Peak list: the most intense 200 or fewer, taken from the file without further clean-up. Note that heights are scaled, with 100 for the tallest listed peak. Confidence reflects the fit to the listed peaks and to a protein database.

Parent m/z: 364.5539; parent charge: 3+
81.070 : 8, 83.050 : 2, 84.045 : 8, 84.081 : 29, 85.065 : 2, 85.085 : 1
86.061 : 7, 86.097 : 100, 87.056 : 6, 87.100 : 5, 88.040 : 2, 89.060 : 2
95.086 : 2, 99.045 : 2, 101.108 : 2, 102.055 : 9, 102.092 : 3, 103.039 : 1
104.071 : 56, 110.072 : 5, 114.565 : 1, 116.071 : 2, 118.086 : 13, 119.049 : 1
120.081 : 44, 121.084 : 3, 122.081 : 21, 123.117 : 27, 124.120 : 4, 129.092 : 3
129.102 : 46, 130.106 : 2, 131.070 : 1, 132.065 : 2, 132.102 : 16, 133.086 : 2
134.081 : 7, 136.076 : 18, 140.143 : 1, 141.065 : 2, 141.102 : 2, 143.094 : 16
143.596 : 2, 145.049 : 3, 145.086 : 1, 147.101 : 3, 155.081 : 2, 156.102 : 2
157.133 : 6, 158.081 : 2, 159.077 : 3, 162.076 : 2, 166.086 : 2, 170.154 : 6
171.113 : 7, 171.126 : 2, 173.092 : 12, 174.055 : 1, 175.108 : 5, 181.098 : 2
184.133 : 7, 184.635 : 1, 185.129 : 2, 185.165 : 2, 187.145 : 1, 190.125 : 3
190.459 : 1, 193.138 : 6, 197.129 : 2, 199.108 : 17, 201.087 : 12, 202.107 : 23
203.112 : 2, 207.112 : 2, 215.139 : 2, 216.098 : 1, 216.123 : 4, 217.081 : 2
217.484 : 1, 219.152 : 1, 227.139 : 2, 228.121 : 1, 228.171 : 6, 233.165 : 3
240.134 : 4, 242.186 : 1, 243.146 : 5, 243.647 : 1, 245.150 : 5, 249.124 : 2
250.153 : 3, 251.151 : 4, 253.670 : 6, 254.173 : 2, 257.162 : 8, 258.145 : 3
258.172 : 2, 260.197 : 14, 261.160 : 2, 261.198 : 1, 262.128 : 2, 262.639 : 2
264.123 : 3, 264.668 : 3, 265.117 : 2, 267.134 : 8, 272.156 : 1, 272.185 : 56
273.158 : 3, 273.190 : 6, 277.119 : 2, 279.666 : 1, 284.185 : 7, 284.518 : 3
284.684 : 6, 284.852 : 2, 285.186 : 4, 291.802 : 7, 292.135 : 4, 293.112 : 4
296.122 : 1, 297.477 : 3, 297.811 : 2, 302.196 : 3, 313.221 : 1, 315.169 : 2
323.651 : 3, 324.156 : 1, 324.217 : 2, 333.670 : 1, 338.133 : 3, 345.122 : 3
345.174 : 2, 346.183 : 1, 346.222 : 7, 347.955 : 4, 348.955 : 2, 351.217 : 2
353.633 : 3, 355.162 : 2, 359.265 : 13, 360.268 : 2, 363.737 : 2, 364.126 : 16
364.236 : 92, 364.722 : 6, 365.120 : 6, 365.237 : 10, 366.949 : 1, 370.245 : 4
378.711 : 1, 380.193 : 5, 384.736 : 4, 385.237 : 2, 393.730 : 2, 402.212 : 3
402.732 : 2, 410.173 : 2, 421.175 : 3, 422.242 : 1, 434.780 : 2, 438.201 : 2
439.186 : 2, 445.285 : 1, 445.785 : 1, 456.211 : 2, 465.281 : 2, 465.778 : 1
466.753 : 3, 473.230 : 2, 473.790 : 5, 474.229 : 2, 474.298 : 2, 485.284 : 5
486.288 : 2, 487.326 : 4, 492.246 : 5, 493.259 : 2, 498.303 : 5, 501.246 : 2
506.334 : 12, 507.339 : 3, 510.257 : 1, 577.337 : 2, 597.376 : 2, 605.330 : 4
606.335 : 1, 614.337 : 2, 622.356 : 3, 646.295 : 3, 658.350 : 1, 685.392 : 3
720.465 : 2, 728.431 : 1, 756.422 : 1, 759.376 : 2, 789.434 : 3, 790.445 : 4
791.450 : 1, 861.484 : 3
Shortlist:
  KESFIKAIGV | near certain, 99%
PTMs: none; Mass error: +1.1 ppm; Bond coverage: 7 of 9; Protein: L-aminoadipate-semialdehyde dehydrogenase-phosphopantetheinyl transferase (AASDHPPT, Q9NRN7); Residues: 180-189; Observed mass: 1090.640 Da; Order not shown by the fragments: K1-E2, K6-A7
What each peak is:
- immonium E-H2O, 84.045
- immonium K-NH3, 84.081
- immonium K-NH3 isotope, 85.085
- immonium L/I, 86.097
- immonium L/I isotope, 87.100
- a1, 101.108
- immonium E, 102.055
- y1, 118.086
- immonium F, 120.081
- immonium F isotope, 121.084
- b3++, 173.092
- y2, 175.108
- b2-H2O, 240.134
- b2, 258.145
- internal IKA, 313.221
- b3, 345.174
- internal KAIG, 370.245
- b7-H2O++, 393.730
- b7++, 402.732
- y5, 487.326
- b4, 492.246
- a5, 577.337
- b5, 605.330
- b5 isotope, 606.335

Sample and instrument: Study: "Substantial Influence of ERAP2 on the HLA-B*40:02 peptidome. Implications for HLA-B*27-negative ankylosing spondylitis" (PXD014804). The origin of the sample is Homo sapiens. Experimental condition: strain: HMy2.C1R transfected with HLA-B*40:02; material: B lymphoblastoid cells; extract: HLA class I-bound peptides (W6/32 immunoaffinity, acid elution). Protease: none. The instrument was Q Exactive, and the fragmentation method was HCD.